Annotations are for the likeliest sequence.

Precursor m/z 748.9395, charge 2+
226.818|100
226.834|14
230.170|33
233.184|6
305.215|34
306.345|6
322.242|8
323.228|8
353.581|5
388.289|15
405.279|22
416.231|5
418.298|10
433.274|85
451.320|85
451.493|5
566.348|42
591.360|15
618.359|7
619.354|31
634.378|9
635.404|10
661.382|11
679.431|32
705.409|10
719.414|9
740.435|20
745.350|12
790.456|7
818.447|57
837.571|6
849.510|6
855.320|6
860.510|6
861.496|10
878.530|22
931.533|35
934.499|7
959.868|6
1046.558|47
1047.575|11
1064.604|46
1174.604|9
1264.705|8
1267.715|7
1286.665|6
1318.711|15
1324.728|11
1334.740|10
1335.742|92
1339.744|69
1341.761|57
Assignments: y1 +K[TMTpro] = 451.320, y2 +D = 566.348, y3 +I = 679.431, y5 +QA = 878.530, y6 +W = 1064.604, b1 +[TMTpro]-Q = 433.274, b2 +W = 619.354, b4 +QA = 818.447, b5 +I = 931.533, b6 +D = 1046.558, y5-18 = 860.510, y5-17 = 861.496, y6-17 = 1047.575, a1 = 405.279, a2 = 591.360, a3 = 719.414, a4 = 790.456, whole tag = 305.215
Top hit: [TMTpro]-QWQAIDK[TMTpro]
Assignment confidence: 98%
Molecular formula: C56[13C]14H111N13[15N]4O18; Precursor error: +0.0 ppm; Cleavages seen: 5 of 6; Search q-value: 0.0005; Precursor neutral mass: 1495.864 Da; Residues the ladder does not order: Q3-A4

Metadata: The digest was prepared with trypsin. Measured on Orbitrap Fusion Lumos.